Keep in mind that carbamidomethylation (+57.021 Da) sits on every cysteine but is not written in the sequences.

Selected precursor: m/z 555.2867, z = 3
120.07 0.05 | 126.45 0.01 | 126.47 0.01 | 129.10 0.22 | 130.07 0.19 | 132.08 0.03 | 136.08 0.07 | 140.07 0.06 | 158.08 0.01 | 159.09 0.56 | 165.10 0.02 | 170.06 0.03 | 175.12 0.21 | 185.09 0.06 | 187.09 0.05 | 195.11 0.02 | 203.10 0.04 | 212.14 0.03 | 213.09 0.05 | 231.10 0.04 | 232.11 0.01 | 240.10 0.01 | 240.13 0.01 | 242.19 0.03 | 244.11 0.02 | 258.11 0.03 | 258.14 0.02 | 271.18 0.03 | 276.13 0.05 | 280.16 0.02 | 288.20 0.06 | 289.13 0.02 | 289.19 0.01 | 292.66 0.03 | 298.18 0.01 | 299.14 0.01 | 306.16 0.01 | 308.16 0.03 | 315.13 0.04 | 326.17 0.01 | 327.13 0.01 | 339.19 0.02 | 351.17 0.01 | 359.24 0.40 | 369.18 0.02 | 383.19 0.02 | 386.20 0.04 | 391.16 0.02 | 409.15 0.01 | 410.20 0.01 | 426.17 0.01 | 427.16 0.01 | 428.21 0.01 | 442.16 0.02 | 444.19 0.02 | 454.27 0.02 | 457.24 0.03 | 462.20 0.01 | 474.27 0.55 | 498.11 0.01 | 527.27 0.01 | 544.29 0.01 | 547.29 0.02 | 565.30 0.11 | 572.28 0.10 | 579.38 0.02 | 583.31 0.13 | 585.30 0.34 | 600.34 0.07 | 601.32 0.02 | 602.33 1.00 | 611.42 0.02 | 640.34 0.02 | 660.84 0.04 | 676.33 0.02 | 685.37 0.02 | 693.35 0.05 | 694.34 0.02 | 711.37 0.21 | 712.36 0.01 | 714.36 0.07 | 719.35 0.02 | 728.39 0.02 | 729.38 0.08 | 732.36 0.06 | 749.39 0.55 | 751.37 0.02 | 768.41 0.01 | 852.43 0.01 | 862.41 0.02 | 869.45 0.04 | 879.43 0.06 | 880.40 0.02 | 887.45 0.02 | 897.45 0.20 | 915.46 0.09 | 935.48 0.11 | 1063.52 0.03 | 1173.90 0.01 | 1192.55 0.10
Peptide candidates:
1) ETIKEQWFQDAIR - 0.99
Precursor error: +1.0 ppm
Intensity explained: 73%
Bonds covered: 10 of 12
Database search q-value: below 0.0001
Protein: Calcineurin-like phosphoesterase domain-containing protein (SMACR_01344, A0A8S8ZXE6)
Organism: Sordaria macrospora
Assignments:
ion	m/z
y1 +R	175.12
y2 +I	288.20
y3 +A	359.24
y4 +D	474.27
y5 +Q	602.33
y6 +F	749.39
y7 +W	935.48
y8 +Q	1063.52
y10²⁺ +KE	660.84
b2 +ET	231.10
b5 +IKE	601.32
b6 +Q	729.38
b7 +W	915.46
y2-NH3	271.18
y4-NH3	457.24
y5-NH3	585.30
y5-H2O²⁺	292.66
y6-NH3	732.36
b2-H2O	213.09
b3-H2O	326.17
b4-H2O	454.27
b5-H2O	583.31
b6-H2O	711.37
b6-NH3	712.36
b7-H2O	897.45
a2	203.10
int(EQ-H2O)	240.10
int(KE-H2O)	240.13
int(IK)	242.19
int(EQ)	258.11
int(KE)	258.14
int(FQ)	276.13
int(QDA)	315.13
int(KEQ)	386.20
int(FQD)	391.16
int(EQW-H2O)	426.17
int(QDAI)	428.21
int(EQW)	444.19
int(FQDA)	462.20
int(KEQW)	572.28
immonium W	159.09

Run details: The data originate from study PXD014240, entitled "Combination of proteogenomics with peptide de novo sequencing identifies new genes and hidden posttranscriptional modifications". organism=Sordaria macrospora. Sample details: strain: R19027 (wild type); genotype: wild type; genome: PRJNA391581; material: mycelium; time: 7 days; medium: BMM liquid medium; method: trypsin digestion, pH 8. Cleavage enzyme: trypsin.